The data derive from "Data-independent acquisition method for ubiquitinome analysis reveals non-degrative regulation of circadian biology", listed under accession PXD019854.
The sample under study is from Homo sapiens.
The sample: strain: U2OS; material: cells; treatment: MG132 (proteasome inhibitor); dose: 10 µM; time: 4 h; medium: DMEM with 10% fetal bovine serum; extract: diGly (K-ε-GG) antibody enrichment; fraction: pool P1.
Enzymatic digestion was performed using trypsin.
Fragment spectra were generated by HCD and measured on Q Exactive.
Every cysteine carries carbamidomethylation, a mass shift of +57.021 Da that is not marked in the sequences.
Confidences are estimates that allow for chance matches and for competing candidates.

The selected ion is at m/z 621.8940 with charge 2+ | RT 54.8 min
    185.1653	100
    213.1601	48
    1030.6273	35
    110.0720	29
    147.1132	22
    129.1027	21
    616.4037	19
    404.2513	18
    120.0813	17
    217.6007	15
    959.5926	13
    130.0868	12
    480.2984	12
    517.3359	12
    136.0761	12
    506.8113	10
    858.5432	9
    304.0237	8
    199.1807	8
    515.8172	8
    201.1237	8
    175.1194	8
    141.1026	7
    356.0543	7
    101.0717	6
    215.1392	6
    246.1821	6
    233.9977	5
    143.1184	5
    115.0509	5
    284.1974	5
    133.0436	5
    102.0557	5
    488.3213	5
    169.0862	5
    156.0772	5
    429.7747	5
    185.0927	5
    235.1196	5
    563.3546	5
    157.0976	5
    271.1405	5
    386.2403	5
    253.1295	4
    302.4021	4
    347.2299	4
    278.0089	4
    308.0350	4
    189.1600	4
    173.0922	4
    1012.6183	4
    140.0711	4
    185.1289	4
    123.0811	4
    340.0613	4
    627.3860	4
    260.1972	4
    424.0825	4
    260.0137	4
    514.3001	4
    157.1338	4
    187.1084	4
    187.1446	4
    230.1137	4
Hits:
  VIATK[+114.0429]VLGTVK: toss-up
  VLATK[+114.0429]VLGTVK: toss-up
Precursor neutral mass: 1241.773 Da
Assignments under the best match:
- 147.1132: y1
- 246.1821: y2
- 347.2299: y3
- 404.2513: y4
- 517.3359: y5
- 616.4037: y6
- 858.5432: y7
- 429.7747: y7 2+
- 959.5926: y8
- 480.2984: y8 2+
- 1030.6273: y9
- 515.8172: y9 2+
- 213.1601: b2
- 284.1974: b3
- 627.3860: b5
- 129.1027: y1-H2O
- 130.0868: y1-NH3
- 386.2403: y4-H2O
- 1012.6183: y9-H2O
- 506.8113: y9-H2O 2+
- 563.3546: y10-H2O 2+
- 185.1653: a2
- 157.1338: internal IA-CO
- 173.0922: internal AT
- 185.1289: internal IA
- 201.1237: internal TV
- 514.3001: internal ATK[+114.0429]V